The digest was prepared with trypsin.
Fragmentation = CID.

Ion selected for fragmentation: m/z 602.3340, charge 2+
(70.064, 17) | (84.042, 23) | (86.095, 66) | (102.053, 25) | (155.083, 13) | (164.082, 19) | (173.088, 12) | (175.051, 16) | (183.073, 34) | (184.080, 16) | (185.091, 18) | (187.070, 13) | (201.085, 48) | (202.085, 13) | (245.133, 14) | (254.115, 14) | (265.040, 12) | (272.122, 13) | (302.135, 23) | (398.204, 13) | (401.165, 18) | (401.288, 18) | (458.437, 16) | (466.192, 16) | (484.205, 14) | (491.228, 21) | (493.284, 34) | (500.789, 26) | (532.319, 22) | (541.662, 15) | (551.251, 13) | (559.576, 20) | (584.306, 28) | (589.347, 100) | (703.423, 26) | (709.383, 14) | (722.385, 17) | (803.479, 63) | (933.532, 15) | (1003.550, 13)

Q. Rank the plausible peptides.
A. EAAETIGMLLR
Certainty: 90%
Other candidates: -

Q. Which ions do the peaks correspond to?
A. 86.10 imm. L/I, 102.05 a1, 173.09 a2, 183.07 b2-H2O, 201.09 b2, 245.13 internal ML, 254.12 b3-H2O, 272.12 b3, 302.14 internal AET, 401.17 b4, 401.29 y3, 484.21 b5-H2O, 493.28 y9-H2O²⁺, 532.32 y4, 589.35 y5, 803.48 y7, 1003.55 y9

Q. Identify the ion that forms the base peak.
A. The identity of the m/z 589.347 peak is y5: the last 5 residues (GMLLR), charge 1+.

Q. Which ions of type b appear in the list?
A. b2, b3 and b4.

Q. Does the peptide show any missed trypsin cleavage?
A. No, none.